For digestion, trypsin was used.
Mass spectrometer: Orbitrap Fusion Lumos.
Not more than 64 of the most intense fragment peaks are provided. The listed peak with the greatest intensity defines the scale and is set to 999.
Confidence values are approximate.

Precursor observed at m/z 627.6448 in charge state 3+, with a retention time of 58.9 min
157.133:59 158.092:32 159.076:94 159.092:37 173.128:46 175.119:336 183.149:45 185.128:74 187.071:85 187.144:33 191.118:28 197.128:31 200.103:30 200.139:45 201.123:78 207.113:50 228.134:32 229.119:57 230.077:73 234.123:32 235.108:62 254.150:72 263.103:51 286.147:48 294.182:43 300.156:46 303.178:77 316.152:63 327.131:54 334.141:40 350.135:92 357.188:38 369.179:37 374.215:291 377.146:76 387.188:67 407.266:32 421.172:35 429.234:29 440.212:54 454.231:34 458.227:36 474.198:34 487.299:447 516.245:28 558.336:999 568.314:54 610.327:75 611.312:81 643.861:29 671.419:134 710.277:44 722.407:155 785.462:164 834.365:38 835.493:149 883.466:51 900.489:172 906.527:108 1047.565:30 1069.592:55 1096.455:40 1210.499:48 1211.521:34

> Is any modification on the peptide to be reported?
Nope.

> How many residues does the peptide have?
Residues: 17.

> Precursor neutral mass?
1879.913 Da, where the mass equals 3 times (m/z − 1.00728).

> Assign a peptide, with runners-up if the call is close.
#1 ASIDAFDNFDNIALAQR (confidence 99%)

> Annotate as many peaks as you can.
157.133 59 int. IA-CO
158.092 32 y1-NH3
159.076 94 b2
159.092 37 n/a
173.128 46 int. SI-CO
175.119 336 y1
183.149 45 n/a
185.128 74 int. IA
187.071 85 int. DA
187.144 33 n/a
191.118 28 n/a
197.128 31 n/a
200.103 30 int. AQ
200.139 45 int. NI-CO
201.123 78 int. SI
207.113 50 n/a
228.134 32 int. NI
229.119 57 int. ID
230.077 73 int. DN
234.123 32 n/a
235.108 62 int. FD-CO
254.150 72 b3-H2O
263.103 51 int. FD
286.147 48 n/a
294.182 43 n/a
300.156 46 int. IDA
303.178 77 y2
316.152 63 int. SID
327.131 54 n/a
334.141 40 int. DAF
350.135 92 n/a
357.188 38 y3-NH3
369.179 37 b4-H2O
374.215 291 y3
377.146 76 int. FDN
387.188 67 b4
407.266 32 n/a
421.172 35 n/a
429.234 29 n/a
440.212 54 b5-H2O
454.231 34 n/a
458.227 36 b5
474.198 34 n/a
487.299 447 y4
516.245 28 n/a
558.336 999 y5
568.314 54 n/a
610.327 75 n/a
611.312 81 n/a
643.861 29 n/a
671.419 134 y6
710.277 44 n/a
722.407 155 n/a
785.462 164 y7
834.365 38 b8
835.493 149 n/a
883.466 51 y8-NH3
900.489 172 y8
906.527 108 n/a
1047.565 30 y9
1069.592 55 n/a
1096.455 40 b10
1210.499 48 b11
1211.521 34 n/a

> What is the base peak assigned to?
Ion: y5. m/z: 558.336. Corresponds to the last 5 residues (ALAQR), charge 1+.

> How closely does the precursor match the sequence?
Calculated m/z: 627.6428; error: +3.3 ppm.

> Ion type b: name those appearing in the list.
b2, b4, b5, b8, b10 and b11.

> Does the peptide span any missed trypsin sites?
Zero missed sites.